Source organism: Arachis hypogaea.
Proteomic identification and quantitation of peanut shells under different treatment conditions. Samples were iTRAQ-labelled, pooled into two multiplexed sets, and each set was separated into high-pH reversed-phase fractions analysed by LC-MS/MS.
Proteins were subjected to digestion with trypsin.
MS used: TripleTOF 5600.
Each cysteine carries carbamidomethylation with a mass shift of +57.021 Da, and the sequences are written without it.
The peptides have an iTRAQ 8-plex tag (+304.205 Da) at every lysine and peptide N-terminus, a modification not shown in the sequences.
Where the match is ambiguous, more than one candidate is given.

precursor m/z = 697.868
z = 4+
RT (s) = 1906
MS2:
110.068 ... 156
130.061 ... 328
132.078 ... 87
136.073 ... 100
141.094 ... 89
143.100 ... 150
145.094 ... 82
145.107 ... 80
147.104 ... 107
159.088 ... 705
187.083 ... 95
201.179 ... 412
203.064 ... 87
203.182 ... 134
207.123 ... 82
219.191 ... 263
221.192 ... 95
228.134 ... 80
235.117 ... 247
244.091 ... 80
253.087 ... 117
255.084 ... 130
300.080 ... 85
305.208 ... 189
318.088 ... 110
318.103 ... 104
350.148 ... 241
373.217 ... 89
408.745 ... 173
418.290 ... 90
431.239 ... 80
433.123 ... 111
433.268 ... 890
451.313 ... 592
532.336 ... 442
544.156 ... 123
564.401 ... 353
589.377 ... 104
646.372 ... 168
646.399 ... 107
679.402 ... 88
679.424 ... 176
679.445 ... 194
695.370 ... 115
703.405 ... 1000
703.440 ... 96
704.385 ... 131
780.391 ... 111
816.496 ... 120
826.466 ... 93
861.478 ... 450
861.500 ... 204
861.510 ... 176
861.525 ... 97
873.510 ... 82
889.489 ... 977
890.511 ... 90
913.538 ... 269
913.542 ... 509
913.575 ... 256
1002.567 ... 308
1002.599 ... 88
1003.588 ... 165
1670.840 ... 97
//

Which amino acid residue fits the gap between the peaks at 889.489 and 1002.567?
The distance between the peaks is 113.078, which fits the residue mass of leucine or isoleucine (L/I), 113.084.

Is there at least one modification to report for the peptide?
No, there is none to report.

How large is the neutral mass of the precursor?
First m/z − 1.00728, then × 4: 2787.443 Da.

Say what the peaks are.
451.313 y1 +K, 564.401 y2 +I, 679.424 y3 +D, 816.496 y4 +H, 408.745 y4++, 913.542 y5 +P, 780.391 y11++, 433.268 b1 +Q, 532.336 b2 +V, 646.372 b4 +GG, 703.405 b5 +G, 889.489 b6 +W, 1002.567 b7 +L, 1670.840 y12-NH3, 861.478 a6, 203.064 internal-DS, 207.123 internal-PH-CO, 228.134 internal-VQ, 235.117 internal-PH, 244.091 internal-QD, 300.080 internal-DSD-H2O, 318.088 internal-DSD, 110.068 immonium H, 159.088 immonium W, 305.208 whole tag

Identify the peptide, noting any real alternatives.
QVGGGWLVQDSDDLTPHDIK
Match confidence: high, 99%
Could also be: none close

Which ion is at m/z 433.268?
m/z 433.268 is due to b1, that is, the first residue (Q), charge 1+.

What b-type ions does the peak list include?
b1, b2, b4, b5, b6 and b7.